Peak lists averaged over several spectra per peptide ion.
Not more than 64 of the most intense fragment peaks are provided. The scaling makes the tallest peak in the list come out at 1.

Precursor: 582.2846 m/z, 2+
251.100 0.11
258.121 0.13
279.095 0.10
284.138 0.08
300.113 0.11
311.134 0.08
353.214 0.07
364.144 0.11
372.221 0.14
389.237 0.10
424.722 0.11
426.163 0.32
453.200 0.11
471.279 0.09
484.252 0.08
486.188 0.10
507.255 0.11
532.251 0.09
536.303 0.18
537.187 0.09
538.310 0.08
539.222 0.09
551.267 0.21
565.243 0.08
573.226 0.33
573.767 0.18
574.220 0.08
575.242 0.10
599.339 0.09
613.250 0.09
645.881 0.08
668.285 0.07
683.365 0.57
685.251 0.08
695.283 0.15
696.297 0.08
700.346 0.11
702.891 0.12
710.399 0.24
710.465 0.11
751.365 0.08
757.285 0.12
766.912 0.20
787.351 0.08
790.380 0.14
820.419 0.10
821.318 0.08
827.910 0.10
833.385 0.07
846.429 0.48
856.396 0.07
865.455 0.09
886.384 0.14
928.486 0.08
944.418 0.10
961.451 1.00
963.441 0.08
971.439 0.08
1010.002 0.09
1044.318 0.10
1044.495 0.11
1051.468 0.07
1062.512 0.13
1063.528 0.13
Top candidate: TTDYFFIEK
How sure: 99%
Modifications: none
Elemental formula: C56H78N10O17
Theoretical neutral mass: 1162.5546 Da
Intensity explained: 43%
Bond coverage: 6 of 8
Interpreted peaks: 300.113 = b3-H2O; 389.237 = y3; 426.163 = int DYF; 536.303 = y4; 573.226 = int DYFF; 573.767 = parent-NH3²⁺; 574.220 = int DYFF iso1; 683.365 = y5; 846.429 = y6; 944.418 = y7-NH3; 961.451 = y7; 1044.495 = y8-H2O; 1062.512 = y8; 1063.528 = y8 iso1

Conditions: The sample material stems from Zea mays. The peptide ions were fragmented by CID.